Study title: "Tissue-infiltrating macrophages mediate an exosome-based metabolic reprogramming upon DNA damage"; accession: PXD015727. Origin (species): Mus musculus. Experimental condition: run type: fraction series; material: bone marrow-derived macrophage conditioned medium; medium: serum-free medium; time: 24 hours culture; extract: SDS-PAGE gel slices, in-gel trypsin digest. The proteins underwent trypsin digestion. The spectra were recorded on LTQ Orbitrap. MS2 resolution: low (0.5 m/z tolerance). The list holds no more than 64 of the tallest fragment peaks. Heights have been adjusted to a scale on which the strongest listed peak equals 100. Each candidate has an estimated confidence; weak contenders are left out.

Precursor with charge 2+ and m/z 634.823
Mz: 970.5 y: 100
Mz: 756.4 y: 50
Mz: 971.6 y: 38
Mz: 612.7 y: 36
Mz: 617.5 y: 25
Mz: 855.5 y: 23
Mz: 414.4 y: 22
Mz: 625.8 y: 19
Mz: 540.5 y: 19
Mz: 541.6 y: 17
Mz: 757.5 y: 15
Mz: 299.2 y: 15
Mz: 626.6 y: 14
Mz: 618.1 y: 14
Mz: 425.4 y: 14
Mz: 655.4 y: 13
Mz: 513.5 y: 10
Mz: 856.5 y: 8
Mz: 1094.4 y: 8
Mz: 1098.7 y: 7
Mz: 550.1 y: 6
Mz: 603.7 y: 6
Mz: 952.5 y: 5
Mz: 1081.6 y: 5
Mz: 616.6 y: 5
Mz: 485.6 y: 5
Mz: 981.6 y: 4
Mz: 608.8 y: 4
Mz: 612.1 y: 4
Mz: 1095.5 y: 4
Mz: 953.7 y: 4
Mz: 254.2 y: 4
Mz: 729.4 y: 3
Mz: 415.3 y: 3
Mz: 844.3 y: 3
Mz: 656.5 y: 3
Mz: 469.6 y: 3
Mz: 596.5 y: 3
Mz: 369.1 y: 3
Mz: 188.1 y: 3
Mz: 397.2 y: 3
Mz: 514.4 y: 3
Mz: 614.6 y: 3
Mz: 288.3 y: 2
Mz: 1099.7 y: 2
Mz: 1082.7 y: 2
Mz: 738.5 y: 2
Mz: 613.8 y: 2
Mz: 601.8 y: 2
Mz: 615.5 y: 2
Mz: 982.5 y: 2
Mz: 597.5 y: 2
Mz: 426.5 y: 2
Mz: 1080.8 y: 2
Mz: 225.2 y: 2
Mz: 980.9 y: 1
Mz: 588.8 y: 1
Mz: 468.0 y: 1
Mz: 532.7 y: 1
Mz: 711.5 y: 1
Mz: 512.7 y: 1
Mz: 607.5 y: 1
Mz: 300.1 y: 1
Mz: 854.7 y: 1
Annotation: y2 +IR = 288.3, y3 +H = 425.4, y4 +D = 540.5, y5 +D = 655.4, y6 +T = 756.4, y7 +V = 855.5, y8 +D = 970.5, y9 +Q = 1098.7, y9(2+) = 550.1, b2 +[Carbamidomethyl]-LQ = 299.2, b3 +D = 414.4, b4 +V = 513.5, b5 +T = 614.6, b6 +D = 729.4, b7 +D = 844.3, b8 +H = 981.6, b9 +I = 1094.4, y6-H2O = 738.5, y8-H2O = 952.5, y9-NH3 = 1081.6, b3-NH3 = 397.2, b5-H2O = 596.5, parent-H2O(2+) = 625.8, b3 iso1 = 415.3, y3 iso1 = 426.5, b4 iso1 = 514.4, y5 iso1 = 656.5, y6 iso1 = 757.5, y7 iso1 = 856.5, y8 iso1 = 971.6, b8 iso1 = 982.5, y9-NH3 iso1 = 1082.7, b9 iso1 = 1095.5, y9 iso1 = 1099.7
Rank 1: [Carbamidomethyl]-LQDVTDDHIR [75%]
Observed mass: 1267.631 Da